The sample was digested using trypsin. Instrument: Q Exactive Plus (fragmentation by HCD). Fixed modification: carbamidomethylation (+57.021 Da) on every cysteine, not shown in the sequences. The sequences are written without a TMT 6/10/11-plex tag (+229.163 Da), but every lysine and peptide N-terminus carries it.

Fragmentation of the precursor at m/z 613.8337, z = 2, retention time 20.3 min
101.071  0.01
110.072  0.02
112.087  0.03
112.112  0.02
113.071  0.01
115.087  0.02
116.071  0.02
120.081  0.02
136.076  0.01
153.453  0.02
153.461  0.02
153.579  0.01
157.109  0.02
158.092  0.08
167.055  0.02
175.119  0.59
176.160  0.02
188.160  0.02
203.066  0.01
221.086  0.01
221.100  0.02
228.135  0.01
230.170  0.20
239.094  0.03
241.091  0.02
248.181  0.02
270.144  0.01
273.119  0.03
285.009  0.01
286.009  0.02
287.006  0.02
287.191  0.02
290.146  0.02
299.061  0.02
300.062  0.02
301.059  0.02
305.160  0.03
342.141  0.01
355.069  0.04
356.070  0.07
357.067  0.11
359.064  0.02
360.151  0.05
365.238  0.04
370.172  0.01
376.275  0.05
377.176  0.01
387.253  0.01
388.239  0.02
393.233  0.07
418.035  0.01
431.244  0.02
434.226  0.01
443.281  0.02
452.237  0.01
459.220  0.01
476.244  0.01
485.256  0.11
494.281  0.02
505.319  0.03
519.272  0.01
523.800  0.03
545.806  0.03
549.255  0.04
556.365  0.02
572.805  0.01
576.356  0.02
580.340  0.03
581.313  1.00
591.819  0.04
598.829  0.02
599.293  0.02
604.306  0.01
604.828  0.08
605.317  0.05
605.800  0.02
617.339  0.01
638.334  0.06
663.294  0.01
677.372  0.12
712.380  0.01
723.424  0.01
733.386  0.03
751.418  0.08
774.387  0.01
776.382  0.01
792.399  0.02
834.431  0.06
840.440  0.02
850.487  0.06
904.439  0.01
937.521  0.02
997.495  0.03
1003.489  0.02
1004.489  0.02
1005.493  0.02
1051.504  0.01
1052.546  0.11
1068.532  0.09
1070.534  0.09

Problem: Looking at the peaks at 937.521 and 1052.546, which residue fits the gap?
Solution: The gap amounts to 115.025; the matching residue is aspartate (D) at residue mass 115.027.

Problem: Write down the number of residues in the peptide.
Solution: Its length is 9 residues.

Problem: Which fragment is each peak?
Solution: 175.119 [y1], 230.170 [whole tag], 1052.546 [b8], 604.828 [p-H2O 2+], 751.418 [b5], 158.092 [y1-NH3], 393.233 [b1], 850.487 [b6], 834.431 [y8], 638.334 [b4], 360.151 [y3-NH3], 605.317 [p-NH3 2+], 365.238 [a1], 273.119 [y2-NH3], 112.087 [R-NH3 immonium], 733.386 [y7], 494.281 [b2], 937.521 [b7], 290.146 [y2], 157.109 [y1-H2O], 723.424 [a5], 377.176 [y3], 136.076 [Y immonium], 459.220 [y4-NH3], 476.244 [y4]

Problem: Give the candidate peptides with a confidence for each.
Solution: YTGSIVSDR
Est. probability: 0.99
Close rivals: -

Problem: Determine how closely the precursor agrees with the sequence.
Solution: The error is +1.9 ppm, given a calculated m/z of 613.8326.

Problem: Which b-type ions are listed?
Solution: b1, b2, b4, b5, b6, b7 and b8.

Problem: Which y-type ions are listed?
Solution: y1, y2, y3, y4, y7 and y8.